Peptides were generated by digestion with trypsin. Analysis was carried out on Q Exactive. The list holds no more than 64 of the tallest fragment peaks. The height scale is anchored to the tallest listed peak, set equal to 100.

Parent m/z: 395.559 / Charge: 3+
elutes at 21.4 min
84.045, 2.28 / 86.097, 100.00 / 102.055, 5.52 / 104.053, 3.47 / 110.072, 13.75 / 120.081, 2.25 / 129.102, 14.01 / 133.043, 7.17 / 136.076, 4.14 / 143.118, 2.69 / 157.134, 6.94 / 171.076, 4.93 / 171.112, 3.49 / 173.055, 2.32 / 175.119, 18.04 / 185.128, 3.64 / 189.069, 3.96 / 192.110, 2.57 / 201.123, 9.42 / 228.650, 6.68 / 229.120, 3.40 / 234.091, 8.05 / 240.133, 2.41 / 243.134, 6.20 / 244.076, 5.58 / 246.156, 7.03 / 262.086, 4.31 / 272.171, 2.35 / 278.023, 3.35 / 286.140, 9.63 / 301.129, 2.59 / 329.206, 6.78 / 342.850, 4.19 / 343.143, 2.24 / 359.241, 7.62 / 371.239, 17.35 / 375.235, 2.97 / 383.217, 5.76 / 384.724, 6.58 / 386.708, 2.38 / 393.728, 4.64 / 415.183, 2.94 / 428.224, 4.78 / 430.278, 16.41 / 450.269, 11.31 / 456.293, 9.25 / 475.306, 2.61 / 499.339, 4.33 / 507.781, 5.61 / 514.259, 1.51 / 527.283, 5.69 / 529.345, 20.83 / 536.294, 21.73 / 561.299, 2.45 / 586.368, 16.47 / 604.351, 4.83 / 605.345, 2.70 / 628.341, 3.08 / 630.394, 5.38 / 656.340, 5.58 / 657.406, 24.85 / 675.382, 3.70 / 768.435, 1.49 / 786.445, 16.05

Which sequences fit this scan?
1. IGDLEASKPVR	0.99

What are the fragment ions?
84.045 (imm. E-H2O), 86.097 (imm. L/I), 102.055 (imm. E), 143.118 (a2), 171.112 (b2), 173.055 (internal-GD), 175.119 (y1), 201.123 (internal-DL-CO), 229.120 (internal-DL), 243.134 (internal-LE), 286.140 (b3), 329.206 (y6^2), 371.239 (y3), 384.724 (y7-H2O^2), 393.728 (y7^2), 415.183 (internal-GDLE), 450.269 (y8^2), 499.339 (y4), 507.781 (y9^2), 527.283 (y10-H2O^2), 536.294 (y10^2), 586.368 (y5), 657.406 (y6), 768.435 (y7-H2O), 786.445 (y7)
Probable second peptide in the scan: ARAEVEAPLAR, charge 3, m/z 394.89; its peaks: 246.156 (y2), 359.241 (y3), 428.224 (b4), 456.293 (y4), 656.340 (b6)